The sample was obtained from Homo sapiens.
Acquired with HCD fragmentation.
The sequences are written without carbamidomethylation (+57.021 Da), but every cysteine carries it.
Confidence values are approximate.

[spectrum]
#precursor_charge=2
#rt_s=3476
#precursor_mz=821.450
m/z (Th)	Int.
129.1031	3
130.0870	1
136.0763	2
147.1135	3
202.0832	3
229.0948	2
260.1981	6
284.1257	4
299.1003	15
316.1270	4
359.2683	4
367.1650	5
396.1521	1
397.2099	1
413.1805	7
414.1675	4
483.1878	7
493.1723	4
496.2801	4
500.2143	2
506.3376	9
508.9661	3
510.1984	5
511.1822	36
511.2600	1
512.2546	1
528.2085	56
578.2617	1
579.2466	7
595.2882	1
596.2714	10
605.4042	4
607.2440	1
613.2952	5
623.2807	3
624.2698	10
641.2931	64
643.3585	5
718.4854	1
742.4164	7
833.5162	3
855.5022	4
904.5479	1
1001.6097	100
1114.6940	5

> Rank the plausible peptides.
(pyro)-QTSNNIPADIVFVLK, 0.99

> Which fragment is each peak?
- y1, 147.1135
- y2, 260.1981
- y3, 359.2683
- y4, 506.3376
- y5, 605.4042
- y6, 718.4854
- y7, 833.5162
- y8, 904.5479
- y9, 1001.6097
- y10, 1114.6940
- b4, 414.1675
- b5, 528.2085
- b6, 641.2931
- y1-H2O, 129.1031
- y1-NH3, 130.0870
- b4-H2O, 396.1521
- b5-H2O, 510.1984
- b5-NH3, 511.1822
- b6-H2O, 623.2807
- b6-NH3, 624.2698
- a5, 500.2143
- a6, 613.2952
- SN internal, 202.0832
- NN internal, 229.0948
- PAD internal, 284.1257
- SNN internal, 316.1270
- IPAD internal, 397.2099
- PADIV internal, 496.2801

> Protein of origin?
DnaJ homolog subfamily B member 1 (DNAJB1, P25685), residues 226 to 240.

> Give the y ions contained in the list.
y1, y2, y3, y4, y5, y6, y7, y8, y9 and y10.

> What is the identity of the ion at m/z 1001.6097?
The peak at m/z 1001.6097 is assigned to y9, which represents the last 9 residues (PADIVFVLK), charge 1+.

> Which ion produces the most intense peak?
Ion y9 is the peak at m/z 1001.6097: the last 9 residues (PADIVFVLK), charge 1+.